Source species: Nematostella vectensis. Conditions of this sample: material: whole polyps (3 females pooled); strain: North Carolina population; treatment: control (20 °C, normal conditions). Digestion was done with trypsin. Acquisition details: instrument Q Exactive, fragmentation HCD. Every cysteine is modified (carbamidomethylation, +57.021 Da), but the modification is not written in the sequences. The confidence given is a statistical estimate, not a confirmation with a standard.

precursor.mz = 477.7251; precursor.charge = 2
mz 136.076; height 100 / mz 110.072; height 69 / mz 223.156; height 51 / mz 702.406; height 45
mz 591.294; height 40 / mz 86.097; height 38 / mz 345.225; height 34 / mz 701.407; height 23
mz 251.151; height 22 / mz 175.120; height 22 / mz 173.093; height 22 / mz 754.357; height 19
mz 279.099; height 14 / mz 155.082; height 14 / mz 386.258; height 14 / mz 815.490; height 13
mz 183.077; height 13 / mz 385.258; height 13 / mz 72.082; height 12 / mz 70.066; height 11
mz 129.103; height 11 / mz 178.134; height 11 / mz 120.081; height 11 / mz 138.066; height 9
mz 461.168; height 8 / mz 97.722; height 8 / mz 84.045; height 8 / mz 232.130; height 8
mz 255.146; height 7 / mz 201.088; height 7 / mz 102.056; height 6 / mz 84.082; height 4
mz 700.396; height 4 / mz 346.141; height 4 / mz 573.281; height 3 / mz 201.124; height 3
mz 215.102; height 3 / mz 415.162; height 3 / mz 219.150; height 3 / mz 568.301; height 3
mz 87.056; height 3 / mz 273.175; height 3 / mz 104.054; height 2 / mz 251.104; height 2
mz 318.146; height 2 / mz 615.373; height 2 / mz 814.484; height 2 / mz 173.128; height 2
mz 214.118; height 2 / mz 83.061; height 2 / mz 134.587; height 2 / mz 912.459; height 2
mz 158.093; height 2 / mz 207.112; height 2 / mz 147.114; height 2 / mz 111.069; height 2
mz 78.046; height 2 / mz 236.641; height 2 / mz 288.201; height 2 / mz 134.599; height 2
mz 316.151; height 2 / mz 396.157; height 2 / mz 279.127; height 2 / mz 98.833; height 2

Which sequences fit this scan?
EAYDMGIR (prob. 98%)

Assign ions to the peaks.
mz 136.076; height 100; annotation imm Y / mz 110.072; height 69; annotation unknown / mz 223.156; height 51; annotation unknown / mz 702.406; height 45; annotation unknown
mz 591.294; height 40; annotation y5 / mz 86.097; height 38; annotation imm L/I / mz 345.225; height 34; annotation y3 / mz 701.407; height 23; annotation unknown
mz 251.151; height 22; annotation unknown / mz 175.120; height 22; annotation y1 / mz 173.093; height 22; annotation a2 / mz 754.357; height 19; annotation y6
mz 279.099; height 14; annotation int YD / mz 155.082; height 14; annotation unknown / mz 386.258; height 14; annotation unknown / mz 815.490; height 13; annotation unknown
mz 183.077; height 13; annotation b2-H2O / mz 385.258; height 13; annotation unknown / mz 72.082; height 12; annotation unknown / mz 70.066; height 11; annotation unknown
mz 129.103; height 11; annotation unknown / mz 178.134; height 11; annotation unknown / mz 120.081; height 11; annotation unknown / mz 138.066; height 9; annotation unknown
mz 461.168; height 8; annotation b4-H2O / mz 97.722; height 8; annotation unknown / mz 84.045; height 8; annotation imm E-H2O / mz 232.130; height 8; annotation unknown
mz 255.146; height 7; annotation unknown / mz 201.088; height 7; annotation b2 / mz 102.056; height 6; annotation a1 / mz 84.082; height 4; annotation unknown
mz 700.396; height 4; annotation unknown / mz 346.141; height 4; annotation b3-H2O / mz 573.281; height 3; annotation y5-H2O / mz 201.124; height 3; annotation unknown
mz 215.102; height 3; annotation unknown / mz 415.162; height 3; annotation unknown / mz 219.150; height 3; annotation unknown / mz 568.301; height 3; annotation unknown
mz 87.056; height 3; annotation unknown / mz 273.175; height 3; annotation unknown / mz 104.054; height 2; annotation imm M / mz 251.104; height 2; annotation int YD-CO
mz 318.146; height 2; annotation unknown / mz 615.373; height 2; annotation unknown / mz 814.484; height 2; annotation unknown / mz 173.128; height 2; annotation unknown
mz 214.118; height 2; annotation unknown / mz 83.061; height 2; annotation unknown / mz 134.587; height 2; annotation unknown / mz 912.459; height 2; annotation unknown
mz 158.093; height 2; annotation y1-NH3 / mz 207.112; height 2; annotation unknown / mz 147.114; height 2; annotation unknown / mz 111.069; height 2; annotation unknown
mz 78.046; height 2; annotation unknown / mz 236.641; height 2; annotation unknown / mz 288.201; height 2; annotation y2 / mz 134.599; height 2; annotation unknown
mz 316.151; height 2; annotation unknown / mz 396.157; height 2; annotation unknown / mz 279.127; height 2; annotation unknown / mz 98.833; height 2; annotation unknown

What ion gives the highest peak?
m/z 136.076 is assigned as imm Y, that is, the immonium ion of tyrosine.

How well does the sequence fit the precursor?
+8.4 ppm, based on a calculated m/z of 477.7211.

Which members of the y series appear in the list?
y1, y2, y3, y5 and y6.